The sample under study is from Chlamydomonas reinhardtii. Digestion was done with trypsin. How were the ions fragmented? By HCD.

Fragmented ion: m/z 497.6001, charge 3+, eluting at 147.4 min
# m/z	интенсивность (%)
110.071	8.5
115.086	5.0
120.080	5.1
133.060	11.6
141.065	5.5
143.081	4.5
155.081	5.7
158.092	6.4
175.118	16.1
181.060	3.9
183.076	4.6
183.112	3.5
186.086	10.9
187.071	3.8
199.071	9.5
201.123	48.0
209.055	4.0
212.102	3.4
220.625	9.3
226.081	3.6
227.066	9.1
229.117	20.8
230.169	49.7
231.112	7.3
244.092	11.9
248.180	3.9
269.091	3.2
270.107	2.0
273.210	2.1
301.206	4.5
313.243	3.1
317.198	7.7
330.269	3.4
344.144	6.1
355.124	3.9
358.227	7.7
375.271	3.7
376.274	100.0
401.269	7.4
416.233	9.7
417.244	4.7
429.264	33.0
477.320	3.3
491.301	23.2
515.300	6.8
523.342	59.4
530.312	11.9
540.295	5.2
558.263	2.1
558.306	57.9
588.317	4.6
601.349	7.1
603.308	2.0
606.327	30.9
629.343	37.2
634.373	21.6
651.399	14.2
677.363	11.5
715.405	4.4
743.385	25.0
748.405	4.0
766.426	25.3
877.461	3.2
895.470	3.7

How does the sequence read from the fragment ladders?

The precursor, m/z 497.6001 with charge state 3+, has neutral mass 1489.778 Da.

In the y series, reading runs from the C-terminus and begins at water plus a proton (19.018):
y1 376.274: +357.256 = K(+229.16)
y2 491.301: +115.027 = D
y3 606.327: +115.026 = D
y4 677.363: +71.036 = A
y5 748.405: +71.042 = A
From the end of the y ladder to the whole peptide (MH+): 742.38 = a gap of unknown composition

b series, reading in from the N-terminus, initial value a proton (1.007):
b1 301.206: +300.199 = A with the terminal +229.16
b2 358.227: +57.021 = G
b3 429.264: +71.037 = A
b4 558.306: +129.042 = E
b5 629.343: +71.037 = A
b6 743.385: +114.042 = N

The peptide assignment is (+229.16)-AGAEANAADDK(+229.16), for which the calculated mass is 1489.778 Da.

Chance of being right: 99%
Assignments:
y1 376.274
b4 558.306
cleaved tag 230.169
b5 629.343
b3 429.264
y3 606.327
b6 743.385
y2 491.301
a4 530.312
y4 677.363
int. AN 186.086
b2 358.227
a3 401.269
a5 601.349
int. AN-CO 158.092
b4-H2O 540.295
int. AA-CO 115.086
y3-H2O 588.317
int. AA 143.081
b1 301.206
y5 748.405
int. AD 187.071
a1 273.210